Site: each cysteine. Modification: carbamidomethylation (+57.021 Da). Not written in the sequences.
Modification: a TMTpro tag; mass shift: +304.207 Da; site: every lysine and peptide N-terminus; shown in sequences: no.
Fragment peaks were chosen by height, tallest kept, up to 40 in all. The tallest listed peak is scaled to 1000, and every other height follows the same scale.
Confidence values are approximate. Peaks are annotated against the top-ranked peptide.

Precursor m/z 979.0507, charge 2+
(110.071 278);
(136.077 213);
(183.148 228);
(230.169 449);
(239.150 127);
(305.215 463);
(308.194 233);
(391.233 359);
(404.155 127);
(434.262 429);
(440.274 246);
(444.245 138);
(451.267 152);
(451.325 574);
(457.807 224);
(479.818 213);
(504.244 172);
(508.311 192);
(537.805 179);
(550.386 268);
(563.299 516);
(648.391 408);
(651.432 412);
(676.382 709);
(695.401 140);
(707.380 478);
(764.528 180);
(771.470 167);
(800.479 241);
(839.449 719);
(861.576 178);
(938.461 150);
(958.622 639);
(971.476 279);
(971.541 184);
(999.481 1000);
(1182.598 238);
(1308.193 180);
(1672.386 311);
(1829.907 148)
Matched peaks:
* 451.325 = y1
* 550.386 = y2
* 651.432 = y3
* 764.528 = y4
* 861.576 = y5
* 958.622 = y6
* 479.818 = y6 2+
* 434.262 = b1
* 563.299 = b2
* 676.382 = b3
* 839.449 = b4
* 999.481 = b5
* 648.391 = a3
* 508.311 = int(PPITV)
* 136.077 = immonium Y
* 305.215 = cleaved tag
Putative IDs:
- EELYCPPITVK (confidence 0.99)
Modified residues: only the fixed ones
Elemental formula: C77[13C]14H147N15[15N]4O25S
Precursor error: -1.0 ppm
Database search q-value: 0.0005
From protein: Dysferlin (DYSF, O75923)

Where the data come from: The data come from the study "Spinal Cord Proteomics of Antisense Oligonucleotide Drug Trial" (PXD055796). Taxon: Homo sapiens. Conditions of this sample: run type: fraction series; material: spinal cord tissue; extract: high-pH reversed-phase peptide fraction; fraction: 87. Protease used: trypsin. Acquisition: HCD on Orbitrap Astral.